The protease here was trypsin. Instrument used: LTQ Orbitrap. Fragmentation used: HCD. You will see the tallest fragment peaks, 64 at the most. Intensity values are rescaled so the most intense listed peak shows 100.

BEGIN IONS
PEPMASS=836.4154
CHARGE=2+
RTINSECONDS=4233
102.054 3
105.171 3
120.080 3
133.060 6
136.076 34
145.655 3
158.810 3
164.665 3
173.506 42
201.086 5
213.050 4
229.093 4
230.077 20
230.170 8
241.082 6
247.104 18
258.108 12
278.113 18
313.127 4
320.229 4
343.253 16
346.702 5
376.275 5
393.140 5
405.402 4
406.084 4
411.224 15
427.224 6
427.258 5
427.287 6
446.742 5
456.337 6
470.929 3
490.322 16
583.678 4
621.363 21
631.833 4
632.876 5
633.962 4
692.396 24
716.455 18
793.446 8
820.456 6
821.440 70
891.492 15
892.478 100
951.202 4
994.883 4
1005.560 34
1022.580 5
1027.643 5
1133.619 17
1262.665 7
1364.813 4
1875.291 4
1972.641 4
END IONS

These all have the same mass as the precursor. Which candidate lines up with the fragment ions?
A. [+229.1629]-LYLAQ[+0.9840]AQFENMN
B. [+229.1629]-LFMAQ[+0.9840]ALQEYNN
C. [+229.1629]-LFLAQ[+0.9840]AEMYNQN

Candidate B: [+229.1629]-LFMAQ[+0.9840]ALQEYNN. Matched b and y ions by option: 2 for A, 11 for B and 3 for C.

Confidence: 99%
Fragment annotation:
  133.060 y1
  247.104 y2
  343.253 b1
  490.322 b2
  621.363 b3
  692.396 b4
  821.440 b5
  892.478 b6
  1005.560 b7
  1133.619 b8
  1262.665 b9
  229.093 y2-H2O
  230.077 y2-NH3
  393.140 y3-NH3
  793.446 a5
  201.086 AQ[+0.9840] internal
  258.108 QE internal
  278.113 YN internal
  102.054 Imm-E
  120.080 Imm-F
  136.076 Imm-Y
  230.170 whole tag